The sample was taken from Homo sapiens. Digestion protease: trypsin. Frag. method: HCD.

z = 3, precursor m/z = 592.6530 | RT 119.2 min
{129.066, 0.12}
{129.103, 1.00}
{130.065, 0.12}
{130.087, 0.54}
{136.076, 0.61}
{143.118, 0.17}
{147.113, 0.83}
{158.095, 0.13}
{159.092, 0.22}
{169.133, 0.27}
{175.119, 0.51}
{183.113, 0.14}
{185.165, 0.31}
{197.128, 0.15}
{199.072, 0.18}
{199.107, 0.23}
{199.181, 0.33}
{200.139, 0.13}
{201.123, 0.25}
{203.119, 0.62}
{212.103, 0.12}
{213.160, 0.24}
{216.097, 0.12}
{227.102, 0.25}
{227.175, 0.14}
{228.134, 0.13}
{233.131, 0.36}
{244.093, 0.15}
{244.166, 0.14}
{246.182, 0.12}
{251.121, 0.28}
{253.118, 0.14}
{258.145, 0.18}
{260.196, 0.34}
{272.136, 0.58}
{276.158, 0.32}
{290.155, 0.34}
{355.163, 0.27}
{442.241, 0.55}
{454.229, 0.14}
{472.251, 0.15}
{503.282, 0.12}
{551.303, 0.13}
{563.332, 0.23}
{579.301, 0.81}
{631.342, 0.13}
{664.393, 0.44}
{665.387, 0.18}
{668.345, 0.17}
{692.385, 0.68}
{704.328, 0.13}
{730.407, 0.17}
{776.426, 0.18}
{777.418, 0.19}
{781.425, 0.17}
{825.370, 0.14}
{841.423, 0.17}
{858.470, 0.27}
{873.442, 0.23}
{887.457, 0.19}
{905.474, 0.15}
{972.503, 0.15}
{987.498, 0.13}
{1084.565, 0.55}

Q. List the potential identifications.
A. RN[Deamidated]GLHLPEQVQNEIK (secure)

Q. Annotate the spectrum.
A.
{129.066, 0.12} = n/a
{129.103, 1.00} = y1-18
{130.065, 0.12} = n/a
{130.087, 0.54} = y1-17
{136.076, 0.61} = n/a
{143.118, 0.17} = n/a
{147.113, 0.83} = y1
{158.095, 0.13} = n/a
{159.092, 0.22} = n/a
{169.133, 0.27} = n/a
{175.119, 0.51} = n/a
{183.113, 0.14} = n/a
{185.165, 0.31} = n/a
{197.128, 0.15} = n/a
{199.072, 0.18} = n/a
{199.107, 0.23} = n/a
{199.181, 0.33} = n/a
{200.139, 0.13} = n/a
{201.123, 0.25} = n/a
{203.119, 0.62} = n/a
{212.103, 0.12} = n/a
{213.160, 0.24} = n/a
{216.097, 0.12} = n/a
{227.102, 0.25} = n/a
{227.175, 0.14} = n/a
{228.134, 0.13} = n/a
{233.131, 0.36} = n/a
{244.093, 0.15} = n/a
{244.166, 0.14} = n/a
{246.182, 0.12} = n/a
{251.121, 0.28} = n/a
{253.118, 0.14} = n/a
{258.145, 0.18} = n/a
{260.196, 0.34} = y2
{272.136, 0.58} = b2
{276.158, 0.32} = n/a
{290.155, 0.34} = b5^2+
{355.163, 0.27} = int. PEQ
{442.241, 0.55} = b4
{454.229, 0.14} = int. PEQV
{472.251, 0.15} = n/a
{503.282, 0.12} = y4
{551.303, 0.13} = a5
{563.332, 0.23} = n/a
{579.301, 0.81} = b5
{631.342, 0.13} = y5
{664.393, 0.44} = a6
{665.387, 0.18} = n/a
{668.345, 0.17} = n/a
{692.385, 0.68} = b6
{704.328, 0.13} = n/a
{730.407, 0.17} = y6
{776.426, 0.18} = n/a
{777.418, 0.19} = n/a
{781.425, 0.17} = n/a
{825.370, 0.14} = n/a
{841.423, 0.17} = n/a
{858.470, 0.27} = y7
{873.442, 0.23} = n/a
{887.457, 0.19} = n/a
{905.474, 0.15} = n/a
{972.503, 0.15} = n/a
{987.498, 0.13} = n/a
{1084.565, 0.55} = y9

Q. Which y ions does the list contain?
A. y1, y2, y4, y5, y6, y7 and y9.